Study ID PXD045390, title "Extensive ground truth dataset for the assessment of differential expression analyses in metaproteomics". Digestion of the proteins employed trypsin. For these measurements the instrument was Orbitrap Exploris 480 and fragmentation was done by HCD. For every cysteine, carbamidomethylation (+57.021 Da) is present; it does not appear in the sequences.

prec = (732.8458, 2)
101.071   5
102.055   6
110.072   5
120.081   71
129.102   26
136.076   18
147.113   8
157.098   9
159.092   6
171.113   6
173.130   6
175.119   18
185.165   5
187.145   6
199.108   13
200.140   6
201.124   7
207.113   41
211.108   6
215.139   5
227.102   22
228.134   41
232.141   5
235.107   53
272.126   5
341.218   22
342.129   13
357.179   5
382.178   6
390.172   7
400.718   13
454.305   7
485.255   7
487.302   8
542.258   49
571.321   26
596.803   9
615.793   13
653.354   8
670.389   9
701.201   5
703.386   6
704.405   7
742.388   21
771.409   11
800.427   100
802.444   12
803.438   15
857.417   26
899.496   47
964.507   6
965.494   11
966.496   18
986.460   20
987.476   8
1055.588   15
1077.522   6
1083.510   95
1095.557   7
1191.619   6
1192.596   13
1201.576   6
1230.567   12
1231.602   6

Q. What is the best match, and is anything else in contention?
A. {"AYFPEDGTVYFR": "near certain, 99%"}

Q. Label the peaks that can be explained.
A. 175.119: y1 +R | 485.255: y3 +YF | 742.388: y6 +GTV | 857.417: y7 +D | 986.460: y8 +E | 1083.510: y9 +P | 542.258: y9 2+ | 1230.567: y10 +F | 615.793: y10 2+ | 235.107: b2 +AY | 382.178: b3 +F | 207.113: a2 | 173.130: internal-TV-CO | 199.108: internal-PE-CO | 201.124: internal-TV | 227.102: internal-PE | 342.129: internal-PED | 102.055: imm(E) | 120.081: imm(F) | 136.076: imm(Y)
Further peaks fit a co-eluting peptide: VQLIGADGENM[Oxidation]GVVPTDQALR (3+), giving 228.134: b2 | 341.218: b3 | 454.305: b4 | 487.302: y4 | 800.427: y7 | 899.496: y8 | 1055.588: y10